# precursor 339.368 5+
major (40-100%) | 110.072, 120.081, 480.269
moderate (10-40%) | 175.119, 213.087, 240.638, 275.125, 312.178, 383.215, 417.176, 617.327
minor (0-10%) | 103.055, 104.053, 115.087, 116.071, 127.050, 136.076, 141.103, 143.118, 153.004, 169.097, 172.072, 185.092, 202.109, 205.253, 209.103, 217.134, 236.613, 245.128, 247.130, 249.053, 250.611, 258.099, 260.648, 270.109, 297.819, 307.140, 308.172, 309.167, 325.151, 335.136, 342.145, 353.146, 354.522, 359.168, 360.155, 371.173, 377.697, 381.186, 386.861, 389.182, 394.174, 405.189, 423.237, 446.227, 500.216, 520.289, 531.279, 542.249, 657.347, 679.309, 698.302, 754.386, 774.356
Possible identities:
* FPDGTNGLHHHPAHR (99%)
Monoisotopic mass: 1691.8029 Da
Bond coverage: 11 of 14
Source protein: Cbp/p300-interacting transactivator 2 (CITED2, Q99967)
Organism: Homo sapiens
Observed mass: 1691.804 Da
Annotated peaks: imm(F) = 120.081 | imm(H) = 110.072 | y4 = 480.269 | y4++ = 240.638 | y1 = 175.119 | y3 = 383.215 | internal-HH = 275.125 | y2 = 312.178 | internal-PD = 213.087 | y5 = 617.327 | b4 = 417.176 | internal-PDG = 270.109 | b3 = 360.155 | y6++ = 377.697 | internal-PA-CO = 141.103 | internal-HH-CO = 247.130 | y7++ = 446.227 | y9++ = 531.279 | y5++ = 309.167 | a4 = 389.182 | a2 = 217.134 | internal-PA = 169.097 | internal-AH = 209.103 | y6 = 754.386 | internal-PD-CO = 185.092 | internal-NG = 172.072 | internal-GLH = 308.172 | b2 = 245.128 | y7+++ = 297.819 | b5-H2O = 500.216 | b3-H2O = 342.145 | b11+++ = 405.189 | y9+++ = 354.522

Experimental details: Organism: Homo sapiens. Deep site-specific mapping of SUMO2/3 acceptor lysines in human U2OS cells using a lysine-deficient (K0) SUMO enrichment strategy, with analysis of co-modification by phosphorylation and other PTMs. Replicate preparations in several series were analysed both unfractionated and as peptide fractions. Sample conditions: strain: U2OS; material: cells; method: Q Exactive HF. Proteins were digested with trypsin. Fragmentation: HCD.